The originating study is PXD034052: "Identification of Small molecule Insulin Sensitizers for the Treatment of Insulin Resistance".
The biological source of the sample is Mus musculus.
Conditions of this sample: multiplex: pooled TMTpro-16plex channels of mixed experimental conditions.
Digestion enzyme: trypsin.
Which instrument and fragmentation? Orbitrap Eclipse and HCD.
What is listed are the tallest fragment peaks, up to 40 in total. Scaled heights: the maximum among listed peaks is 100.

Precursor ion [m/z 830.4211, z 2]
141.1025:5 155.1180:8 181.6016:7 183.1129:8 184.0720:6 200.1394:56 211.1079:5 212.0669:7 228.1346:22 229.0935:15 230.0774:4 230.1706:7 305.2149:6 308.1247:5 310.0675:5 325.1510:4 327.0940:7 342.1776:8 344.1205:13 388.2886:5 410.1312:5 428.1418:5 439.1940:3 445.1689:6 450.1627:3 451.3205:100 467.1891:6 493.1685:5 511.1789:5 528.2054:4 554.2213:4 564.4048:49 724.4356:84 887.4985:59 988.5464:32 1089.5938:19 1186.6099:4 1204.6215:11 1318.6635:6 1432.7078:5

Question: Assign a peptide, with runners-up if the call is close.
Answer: NINNDTTYC[+57.0215]IK[+304.2071] (99%)

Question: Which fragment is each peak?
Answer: 451.3205: y1, 564.4048: y2, 724.4356: y3, 887.4985: y4, 988.5464: y5, 1089.5938: y6, 1204.6215: y7, 1318.6635: y8, 1432.7078: y9, 228.1346: b2, 342.1776: b3, 1186.6099: y7-H2O, 211.1079: b2-NH3, 325.1510: b3-NH3, 439.1940: b4-NH3, 554.2213: b5-NH3, 200.1394: a2, 229.0935: internal NN, 230.0774: internal ND, 344.1205: internal NND, 445.1689: internal NNDT, 305.2149: intact tag

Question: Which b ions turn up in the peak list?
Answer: b2 and b3.